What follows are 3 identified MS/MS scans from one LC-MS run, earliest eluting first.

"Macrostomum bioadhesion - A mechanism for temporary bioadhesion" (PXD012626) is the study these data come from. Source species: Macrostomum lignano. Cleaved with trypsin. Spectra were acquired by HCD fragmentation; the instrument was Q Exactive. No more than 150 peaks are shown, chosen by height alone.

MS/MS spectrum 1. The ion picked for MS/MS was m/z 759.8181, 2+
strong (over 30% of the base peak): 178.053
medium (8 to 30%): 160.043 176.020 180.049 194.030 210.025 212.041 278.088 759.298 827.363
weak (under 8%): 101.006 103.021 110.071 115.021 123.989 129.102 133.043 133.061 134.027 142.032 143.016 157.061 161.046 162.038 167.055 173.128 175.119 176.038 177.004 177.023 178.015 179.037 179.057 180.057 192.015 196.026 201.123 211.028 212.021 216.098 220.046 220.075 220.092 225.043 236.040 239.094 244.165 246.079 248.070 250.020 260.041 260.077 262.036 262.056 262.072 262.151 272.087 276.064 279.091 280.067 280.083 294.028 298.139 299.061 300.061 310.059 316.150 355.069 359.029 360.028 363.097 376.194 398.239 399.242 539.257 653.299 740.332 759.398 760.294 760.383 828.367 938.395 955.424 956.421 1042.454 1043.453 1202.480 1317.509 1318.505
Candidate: LSDC(+57.02)SQSSNYNSR at M+1 (99%)
Chemical formula: C58H92N20O26S
Ions assigned: 133.043 immonium C(cam) | 173.128 a2 | 175.119 y1 | 201.123 b2 | 262.151 y2 | 298.139 b3-H2O | 316.150 b3 | 376.194 y3 | 539.257 y4 | 653.299 y5 | 740.332 y6 | 827.363 y7 | 828.367 y7+i | 938.395 y8-NH3 | 955.424 y8 | 956.421 y8+i | 1042.454 y9 | 1043.453 y9+i | 1202.480 y10 | 1317.509 y11 | 1318.505 y11+i

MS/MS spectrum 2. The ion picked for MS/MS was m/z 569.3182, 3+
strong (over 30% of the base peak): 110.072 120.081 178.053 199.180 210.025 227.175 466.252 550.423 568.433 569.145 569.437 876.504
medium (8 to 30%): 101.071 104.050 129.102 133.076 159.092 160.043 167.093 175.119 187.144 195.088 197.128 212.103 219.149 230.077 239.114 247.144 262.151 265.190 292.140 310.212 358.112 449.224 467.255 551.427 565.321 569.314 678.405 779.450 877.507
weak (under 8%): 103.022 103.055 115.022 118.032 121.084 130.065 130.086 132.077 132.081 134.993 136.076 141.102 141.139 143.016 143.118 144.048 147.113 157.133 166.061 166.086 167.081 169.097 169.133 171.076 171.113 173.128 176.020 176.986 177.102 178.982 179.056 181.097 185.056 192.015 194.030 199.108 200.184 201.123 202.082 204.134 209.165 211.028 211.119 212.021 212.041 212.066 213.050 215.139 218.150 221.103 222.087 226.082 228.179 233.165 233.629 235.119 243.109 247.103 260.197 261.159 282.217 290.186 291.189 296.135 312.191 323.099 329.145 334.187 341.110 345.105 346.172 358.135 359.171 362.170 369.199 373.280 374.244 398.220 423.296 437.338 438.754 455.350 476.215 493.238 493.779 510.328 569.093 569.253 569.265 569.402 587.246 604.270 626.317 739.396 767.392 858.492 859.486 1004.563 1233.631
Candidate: LLFVDNQPTLVPH(+57.02)R (90%)
Chemical formula: C78H124N22O21 | Mass error: +1.0 ppm | Protein: VWFA domain-containing protein (BOX15_Mlig022224g1, A0A267GJ37) | Residues: 810-823 | Organism: Macrostomum lignano
Ions assigned: 101.071 immonium Q | 110.072 immonium H | 120.081 immonium F | 121.084 immonium F+i | 169.133 internal VP-CO | 171.113 internal PT-CO | 175.119 y1 | 181.097 internal PT-H2O | 187.144 internal TL-CO | 197.128 internal VP | 199.108 internal PT | 199.180 a2 | 200.184 a2+i | 202.082 internal DN-CO | 209.165 b2-H2O | 215.139 internal TL | 219.149 internal FV-CO | 227.175 b2 | 228.179 b2+i | 230.077 internal DN | 233.165 internal LF-CO | 233.629 y3^2 | 243.109 internal NQ | 247.144 internal FV | 261.159 internal LF | 292.140 internal PH(+57.02) | 310.212 internal LVP | 312.191 internal PTL | 329.145 internal VDN | 358.135 internal DNQ | 362.170 internal FVD | 369.199 y2 | 374.244 b3 | 438.754 y7^2 | 449.224 y3-NH3 | 466.252 y3 | 467.255 y3+i | 476.215 internal FVDN | 493.779 y8-H2O^2 | 565.321 y4 | 569.314 prec^3 | 678.405 y5 | 779.450 y6 | 858.492 y7-H2O | 876.504 y7 | 877.507 y7+i | 1004.563 y8 | 1233.631 y10

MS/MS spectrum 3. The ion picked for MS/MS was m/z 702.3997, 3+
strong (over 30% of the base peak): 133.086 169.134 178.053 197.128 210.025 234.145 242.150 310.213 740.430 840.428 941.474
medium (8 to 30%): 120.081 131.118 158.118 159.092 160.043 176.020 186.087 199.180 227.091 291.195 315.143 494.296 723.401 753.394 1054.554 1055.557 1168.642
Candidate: LQTIANVPVLITSMQFLSK at M+2 (90%)
Chemical formula: C96H163N23O27S | Protein: CTCK domain-containing protein (BOX15_Mlig003285g2, A0A267DH00) | Residues: 72-90 | Organism: Macrostomum lignano
Ions assigned: 120.081 immonium F | 234.145 y2 | 242.150 b2 | 310.213 internal PVL | 494.296 y4 | 723.401 b7-NH3 | 740.430 b7 | 753.394 y6 | 840.428 y7 | 941.474 y8 | 1054.554 y9 | 1055.557 y9+i